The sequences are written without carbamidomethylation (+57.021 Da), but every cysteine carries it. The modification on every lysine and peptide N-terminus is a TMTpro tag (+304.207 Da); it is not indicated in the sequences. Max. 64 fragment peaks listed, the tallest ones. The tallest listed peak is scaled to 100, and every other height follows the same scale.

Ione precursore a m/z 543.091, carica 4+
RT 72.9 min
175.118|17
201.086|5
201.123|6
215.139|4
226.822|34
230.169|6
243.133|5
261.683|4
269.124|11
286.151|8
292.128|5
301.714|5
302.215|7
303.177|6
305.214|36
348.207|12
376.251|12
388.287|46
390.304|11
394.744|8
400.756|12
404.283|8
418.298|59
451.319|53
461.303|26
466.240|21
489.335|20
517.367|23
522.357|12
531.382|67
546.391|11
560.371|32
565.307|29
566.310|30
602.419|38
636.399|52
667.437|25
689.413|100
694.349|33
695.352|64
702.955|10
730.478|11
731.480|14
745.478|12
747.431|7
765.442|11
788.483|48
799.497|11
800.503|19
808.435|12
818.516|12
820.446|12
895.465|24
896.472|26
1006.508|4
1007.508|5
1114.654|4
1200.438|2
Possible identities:
* ALAEVIKAEGGAK (99%)
Modified residues: only the fixed ones
Elemental formula: C79[13C]21H172N18[15N]6O27
Matched intensity: 35%
Source protein: Electron transfer flavoprotein subunit beta (etfB, Q6MRQ2)
Neutral mass: 2168.335 Da
Assigned peaks: y2 2+ = 261.683; tag ion = 305.214; b1 = 376.251; y1 = 451.319; b2 = 489.335; y2 = 522.357; b3 = 560.371; y4 = 636.399; b7 2+ = 667.437; b4 = 689.413; b8 2+ = 702.955; y5-H2O = 747.431; y5 = 765.442; b5 = 788.483
Likely co-fragmented peptide: ILAQSIEVYQR, charge 3, m/z 541.98; its peaks: y1 = 175.118; y2 = 303.177; y3 = 466.240; b2 = 531.382; y4 = 565.307; b3 = 602.419; y5 = 694.349; b4 = 730.478

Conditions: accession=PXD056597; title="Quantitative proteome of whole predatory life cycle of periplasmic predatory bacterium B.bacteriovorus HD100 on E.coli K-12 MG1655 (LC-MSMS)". Species sampled: Bdellovibrio bacteriovorus HD100. Recorded for this sample: strain: HD100 and K-12 MG1655; material: cell pellet; genotype: wild type; medium: Ca/HEPES buffer. Protein digestion was performed with trypsin. Spectrometer: Orbitrap Fusion Lumos.